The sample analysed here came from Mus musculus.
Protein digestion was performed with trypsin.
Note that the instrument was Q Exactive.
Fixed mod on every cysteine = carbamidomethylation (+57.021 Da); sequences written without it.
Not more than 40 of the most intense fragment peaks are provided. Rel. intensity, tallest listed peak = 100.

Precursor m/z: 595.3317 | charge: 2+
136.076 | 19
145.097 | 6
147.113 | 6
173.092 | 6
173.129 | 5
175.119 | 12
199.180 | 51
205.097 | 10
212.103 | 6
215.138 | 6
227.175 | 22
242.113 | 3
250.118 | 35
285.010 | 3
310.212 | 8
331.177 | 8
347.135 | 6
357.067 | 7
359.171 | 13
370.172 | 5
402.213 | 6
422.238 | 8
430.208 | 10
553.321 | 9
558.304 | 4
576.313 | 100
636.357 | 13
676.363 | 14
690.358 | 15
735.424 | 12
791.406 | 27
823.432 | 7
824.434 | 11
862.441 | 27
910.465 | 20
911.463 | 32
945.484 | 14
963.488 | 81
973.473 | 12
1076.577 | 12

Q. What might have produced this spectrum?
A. ILTATNPGGFAK
Certainty: almost certain, 99%

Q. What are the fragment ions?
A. 145.097 internal-TA-CO; 147.113 y1; 173.092 internal-TA; 199.180 a2; 205.097 internal-GF; 212.103 internal-NP; 215.138 internal-LT; 227.175 b2; 310.212 b3-H2O; 359.171 internal-PGGF; 370.172 internal-TNPG; 422.238 y4; 430.208 internal-PGGFA; 576.313 y6; 690.358 y7; 791.406 y8; 862.441 y9; 945.484 y10-H2O; 963.488 y10; 1076.577 y11

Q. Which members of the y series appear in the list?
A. y1, y4, y6, y7, y8, y9, y10 and y11.

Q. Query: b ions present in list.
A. b2.